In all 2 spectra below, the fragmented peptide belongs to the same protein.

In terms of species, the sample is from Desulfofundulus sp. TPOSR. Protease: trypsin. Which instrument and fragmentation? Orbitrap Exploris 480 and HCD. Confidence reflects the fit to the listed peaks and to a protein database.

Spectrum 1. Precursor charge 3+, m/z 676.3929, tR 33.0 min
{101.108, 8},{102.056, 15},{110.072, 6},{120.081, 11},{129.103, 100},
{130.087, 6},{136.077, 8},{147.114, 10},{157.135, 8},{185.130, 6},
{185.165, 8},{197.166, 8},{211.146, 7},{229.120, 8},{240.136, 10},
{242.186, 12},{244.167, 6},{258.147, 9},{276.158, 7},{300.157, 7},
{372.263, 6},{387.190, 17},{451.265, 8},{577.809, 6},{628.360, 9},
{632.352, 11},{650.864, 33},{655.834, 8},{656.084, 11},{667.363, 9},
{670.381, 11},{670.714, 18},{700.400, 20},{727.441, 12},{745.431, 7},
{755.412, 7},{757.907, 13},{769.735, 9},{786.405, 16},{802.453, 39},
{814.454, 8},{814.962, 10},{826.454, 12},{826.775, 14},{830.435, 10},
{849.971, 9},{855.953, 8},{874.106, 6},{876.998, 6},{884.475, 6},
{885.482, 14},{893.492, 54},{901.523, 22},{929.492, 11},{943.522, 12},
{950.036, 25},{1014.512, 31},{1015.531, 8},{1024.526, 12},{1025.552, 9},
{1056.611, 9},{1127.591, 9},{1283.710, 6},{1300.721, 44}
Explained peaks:
147.114	y1
276.158	y2
830.435	y6
943.522	y7
1056.611	y8
1300.721	y10
650.864	y10 2+
700.400	y11 2+
757.907	y12 2+
814.454	y13 2+
849.971	y14 2+
893.492	y15 2+
950.036	y16 2+
242.186	b2
628.360	b6
727.441	b7
129.103	y1-H2O
130.087	y1-NH3
258.147	y2-H2O
1283.710	y10-NH3
884.475	y15-H2O 2+
101.108	a1
670.381	p-H2O 3+
670.714	p-NH3 3+
157.135	internal-AI-CO
185.130	internal-AI
229.120	internal-ID
300.157	internal-AID
387.190	internal-SAID
102.056	immonium E
110.072	immonium H
120.081	immonium F
814.962	y13 2+ M+1
Proposed peptide: KLSAIDVPFLLNRFHEK
Assignment confidence: good
Also possible: nothing close

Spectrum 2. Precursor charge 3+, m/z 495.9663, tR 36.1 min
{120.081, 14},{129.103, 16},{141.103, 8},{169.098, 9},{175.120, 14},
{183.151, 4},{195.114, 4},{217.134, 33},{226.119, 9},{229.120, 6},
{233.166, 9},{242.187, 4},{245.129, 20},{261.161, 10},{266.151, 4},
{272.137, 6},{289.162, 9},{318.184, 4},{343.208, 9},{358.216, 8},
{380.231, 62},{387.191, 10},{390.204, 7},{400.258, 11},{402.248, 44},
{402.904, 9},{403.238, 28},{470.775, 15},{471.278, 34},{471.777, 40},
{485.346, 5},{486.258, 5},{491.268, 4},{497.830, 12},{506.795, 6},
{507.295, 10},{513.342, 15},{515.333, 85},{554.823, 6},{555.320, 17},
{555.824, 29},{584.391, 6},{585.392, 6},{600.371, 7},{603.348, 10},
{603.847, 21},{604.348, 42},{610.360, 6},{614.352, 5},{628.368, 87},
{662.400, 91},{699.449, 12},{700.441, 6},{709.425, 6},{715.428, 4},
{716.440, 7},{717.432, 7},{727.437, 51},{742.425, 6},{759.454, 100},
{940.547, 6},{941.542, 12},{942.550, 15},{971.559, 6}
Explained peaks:
175.120	y1
289.162	y2
402.248	y3
515.333	y4
662.400	y5
759.454	y6
380.231	y6 2+
242.187	b2
400.258	b4
513.342	b5
628.368	b6
727.437	b7
971.559	b9
272.137	y2-NH3
742.425	y6-NH3
610.360	b6-H2O
709.425	b7-H2O
485.346	a5
600.371	a6
217.134	internal-PF-CO
229.120	internal-ID
245.129	internal-PF
358.216	internal-PFL
387.191	internal-SAID
120.081	immonium F
Proposed peptide: KLSAIDVPFLLNR
Assignment confidence: firm
Also possible: nothing close
Another precursor seems to contribute: FLEVIGLPPAPQMIKAPR, 4+, precursor 495.04. Ions: b2 261.161, y3 343.208, b3 390.204, y5 584.391, y6 715.428, y8 940.547

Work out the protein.
HD/PDEase domain-containing protein (SAMN02745219_00602, A0A1M6C5E8, Desulfofundulus thermosubterraneus).

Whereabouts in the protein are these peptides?
KLSAIDVPFLLNR (126-138), KLSAIDVPFLLNRFHEK (126-142).

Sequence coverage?
The peptides include 17 of the 183 residues of the protein (9%).